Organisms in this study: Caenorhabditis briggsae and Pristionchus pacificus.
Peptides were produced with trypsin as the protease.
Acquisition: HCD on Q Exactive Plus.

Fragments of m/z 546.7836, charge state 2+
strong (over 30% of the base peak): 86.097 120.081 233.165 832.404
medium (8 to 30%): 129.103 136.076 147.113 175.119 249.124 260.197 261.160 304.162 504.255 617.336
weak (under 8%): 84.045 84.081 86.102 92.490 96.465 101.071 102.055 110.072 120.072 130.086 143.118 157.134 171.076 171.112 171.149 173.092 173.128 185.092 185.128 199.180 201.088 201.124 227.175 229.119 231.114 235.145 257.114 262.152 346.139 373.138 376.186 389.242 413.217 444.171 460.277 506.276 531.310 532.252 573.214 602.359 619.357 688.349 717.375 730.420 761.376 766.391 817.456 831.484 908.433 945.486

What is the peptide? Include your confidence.
FIDDAAAELK (0.99)

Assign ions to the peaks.
y(1) = 147.11, y(2) = 260.20, y(3) = 389.24, y(4) = 460.28, y(5) = 531.31, y(6) = 602.36, y(7) = 717.38, y(8) = 832.40, y(9) = 945.49, b(2) = 261.16, b(3) = 376.19, y(1)-H2O = 129.10, y(1)-NH3 = 130.09, a(2) = 233.17, int AE-CO = 173.09, int AE = 201.09, int ID-CO = 201.12, int ID = 229.12, int DDAA = 373.14, immonium E-H2O = 84.05, immonium K-NH3 = 84.08, immonium L/I = 86.10, immonium E = 102.06, immonium F = 120.08